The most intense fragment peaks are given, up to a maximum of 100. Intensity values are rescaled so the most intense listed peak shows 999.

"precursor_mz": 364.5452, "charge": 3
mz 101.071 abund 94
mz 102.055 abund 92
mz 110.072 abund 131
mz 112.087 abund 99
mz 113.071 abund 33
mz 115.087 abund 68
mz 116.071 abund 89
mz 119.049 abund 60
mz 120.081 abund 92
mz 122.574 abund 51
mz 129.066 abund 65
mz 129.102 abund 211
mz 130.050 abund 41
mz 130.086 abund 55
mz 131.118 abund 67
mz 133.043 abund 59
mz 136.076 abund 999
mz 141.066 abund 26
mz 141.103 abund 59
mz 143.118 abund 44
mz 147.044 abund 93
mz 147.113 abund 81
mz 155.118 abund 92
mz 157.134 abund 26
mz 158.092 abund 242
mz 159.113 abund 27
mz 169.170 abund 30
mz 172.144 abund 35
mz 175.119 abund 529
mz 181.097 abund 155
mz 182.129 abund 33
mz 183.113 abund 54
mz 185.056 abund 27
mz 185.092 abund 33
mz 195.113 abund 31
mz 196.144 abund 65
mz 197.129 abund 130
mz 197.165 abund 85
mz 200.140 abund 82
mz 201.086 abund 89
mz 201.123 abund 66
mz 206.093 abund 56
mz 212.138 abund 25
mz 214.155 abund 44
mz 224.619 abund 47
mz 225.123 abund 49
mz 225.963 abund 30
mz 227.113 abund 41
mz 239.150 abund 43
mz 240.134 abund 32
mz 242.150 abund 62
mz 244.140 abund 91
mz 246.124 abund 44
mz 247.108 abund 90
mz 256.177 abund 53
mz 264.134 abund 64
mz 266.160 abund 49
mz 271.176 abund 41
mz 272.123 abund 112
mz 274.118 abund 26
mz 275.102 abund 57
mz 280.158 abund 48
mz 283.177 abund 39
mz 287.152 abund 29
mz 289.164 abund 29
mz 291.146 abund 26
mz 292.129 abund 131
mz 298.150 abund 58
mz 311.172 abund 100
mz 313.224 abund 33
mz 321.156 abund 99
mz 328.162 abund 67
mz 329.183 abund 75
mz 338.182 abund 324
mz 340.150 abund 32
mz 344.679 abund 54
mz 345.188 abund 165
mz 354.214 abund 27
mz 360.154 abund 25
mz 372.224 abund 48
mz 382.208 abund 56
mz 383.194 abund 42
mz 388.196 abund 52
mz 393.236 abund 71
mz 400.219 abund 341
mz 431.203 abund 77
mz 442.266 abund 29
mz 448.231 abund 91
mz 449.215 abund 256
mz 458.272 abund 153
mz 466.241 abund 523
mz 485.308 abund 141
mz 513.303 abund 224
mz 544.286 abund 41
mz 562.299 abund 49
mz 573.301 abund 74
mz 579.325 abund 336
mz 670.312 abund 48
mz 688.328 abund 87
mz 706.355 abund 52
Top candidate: KAEAILQYR
How sure: 99%
Lower-ranked matches: nothing close
Modified residues: none | Mass error: +0.3 ppm | Residues whose order the peaks leave open: K1-A2
Fragment ions: 136.08 -> Y immonium, 175.12 -> y1+, 466.24 -> y3+, 400.22 -> b4+, 579.33 -> y4+, 338.18 -> y2+, 449.22 -> y3-NH3+, 158.09 -> y1-NH3+, 513.30 -> b5+, 485.31 -> a5+, 292.13 -> int. QY, 272.12 -> int. AEA, 311.17 -> b3-H2O+, 112.09 -> R-NH3 immonium, 321.16 -> y2-NH3+, 101.07 -> Q immonium, 102.06 -> E immonium, 448.23 -> y3-H2O+, 201.09 -> int. AE, 200.14 -> b2+, 329.18 -> b3+, 264.13 -> int. QY-CO, 242.15 -> int. LQ, 382.21 -> b4-H2O+, 183.11 -> b2-NH3+, 562.30 -> y4-NH3+, 372.22 -> a4+, 214.16 -> int. LQ-CO, 383.19 -> b4-NH3+, 172.14 -> a2+, 182.13 -> b2-H2O+

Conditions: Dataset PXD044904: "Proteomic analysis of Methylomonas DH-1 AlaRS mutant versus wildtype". Biological source: Methylomonas sp. Enzyme: trypsin. For these measurements the instrument was Q Exactive Plus and fragmentation was done by HCD.